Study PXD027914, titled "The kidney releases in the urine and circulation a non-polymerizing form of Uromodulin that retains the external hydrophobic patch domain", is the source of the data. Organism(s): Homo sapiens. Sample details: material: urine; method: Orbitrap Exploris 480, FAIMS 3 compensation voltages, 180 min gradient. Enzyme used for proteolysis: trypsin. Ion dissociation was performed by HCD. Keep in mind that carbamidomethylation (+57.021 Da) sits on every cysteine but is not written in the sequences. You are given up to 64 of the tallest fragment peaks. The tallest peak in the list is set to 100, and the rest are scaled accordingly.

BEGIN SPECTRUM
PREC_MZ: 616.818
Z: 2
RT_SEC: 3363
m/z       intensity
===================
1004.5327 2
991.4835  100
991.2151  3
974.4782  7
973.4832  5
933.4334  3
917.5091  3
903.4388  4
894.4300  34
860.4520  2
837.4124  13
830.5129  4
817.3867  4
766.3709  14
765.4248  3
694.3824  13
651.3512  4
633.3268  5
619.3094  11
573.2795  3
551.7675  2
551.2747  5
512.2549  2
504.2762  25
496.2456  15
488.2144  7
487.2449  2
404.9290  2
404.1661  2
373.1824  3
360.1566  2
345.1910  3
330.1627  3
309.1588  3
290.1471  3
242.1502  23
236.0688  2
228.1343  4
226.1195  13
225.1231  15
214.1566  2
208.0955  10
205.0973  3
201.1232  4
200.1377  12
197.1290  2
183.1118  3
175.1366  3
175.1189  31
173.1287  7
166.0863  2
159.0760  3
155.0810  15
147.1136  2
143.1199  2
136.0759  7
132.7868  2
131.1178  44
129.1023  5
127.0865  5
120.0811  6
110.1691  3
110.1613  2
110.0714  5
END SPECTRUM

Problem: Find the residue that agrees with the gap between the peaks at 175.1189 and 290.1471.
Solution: Peak-to-peak difference 115.0282; matches aspartate (D), residue mass 115.0269.

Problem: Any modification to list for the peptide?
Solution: Negative.

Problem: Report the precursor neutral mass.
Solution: In daltons, 1231.621, from (m/z − 1.00728) × 2.

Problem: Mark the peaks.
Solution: 175.1189 is y1 | 290.1471 is y2 | 504.2762 is y4 | 619.3094 is y5 | 766.3709 is y6 | 837.4124 is y7 | 894.4300 is y8 | 991.4835 is y9 | 496.2456 is y9++ | 242.1502 is b2 | 487.2449 is y4-NH3 | 973.4832 is y9-H2O | 551.2747 is y10-H2O++ | 551.7675 is y10-NH3++ | 225.1231 is b2-NH3 | 214.1566 is a2 | 127.0865 is internal-PG-CO | 155.0810 is internal-PG | 226.1195 is internal-QP | 488.2144 is internal-PGAFD | 120.0811 is imm. F

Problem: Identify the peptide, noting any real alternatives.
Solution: IQPGAFDTLDR
Assignment confidence: 99%